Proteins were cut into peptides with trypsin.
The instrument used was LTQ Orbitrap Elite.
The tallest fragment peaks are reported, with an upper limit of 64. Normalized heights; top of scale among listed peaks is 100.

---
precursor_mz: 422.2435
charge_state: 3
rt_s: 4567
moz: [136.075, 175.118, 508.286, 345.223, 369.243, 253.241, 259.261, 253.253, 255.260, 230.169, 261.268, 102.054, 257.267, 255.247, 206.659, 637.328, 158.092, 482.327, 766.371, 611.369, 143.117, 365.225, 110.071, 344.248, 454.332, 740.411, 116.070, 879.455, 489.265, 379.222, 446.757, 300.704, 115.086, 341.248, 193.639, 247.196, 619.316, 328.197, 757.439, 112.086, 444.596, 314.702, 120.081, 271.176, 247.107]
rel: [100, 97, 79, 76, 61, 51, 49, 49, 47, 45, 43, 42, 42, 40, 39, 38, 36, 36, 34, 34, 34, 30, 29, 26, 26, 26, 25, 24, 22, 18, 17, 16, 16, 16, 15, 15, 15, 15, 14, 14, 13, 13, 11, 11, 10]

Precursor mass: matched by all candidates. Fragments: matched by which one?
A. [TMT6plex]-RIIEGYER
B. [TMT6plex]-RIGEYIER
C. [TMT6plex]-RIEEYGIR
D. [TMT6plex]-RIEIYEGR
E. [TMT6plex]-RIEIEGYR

Final answer: C, [TMT6plex]-RIEEYGIR.

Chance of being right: 0.99
Fragment assignments:
* 175.118 = y1
* 345.223 = y3
* 508.286 = y4
* 637.328 = y5
* 766.371 = y6
* 879.455 = y7
* 193.639 = b1++
* 314.702 = b3++
* 757.439 = b4
* 379.222 = b4++
* 489.265 = b6++
* 158.092 = y1-NH3
* 271.176 = y2-NH3
* 328.197 = y3-NH3
* 619.316 = y5-H2O
* 482.327 = b2-NH3
* 611.369 = b3-NH3
* 740.411 = b4-NH3
* 102.054 = imm. E
* 112.086 = imm. R-NH3
* 136.075 = imm. Y
* 230.169 = intact tag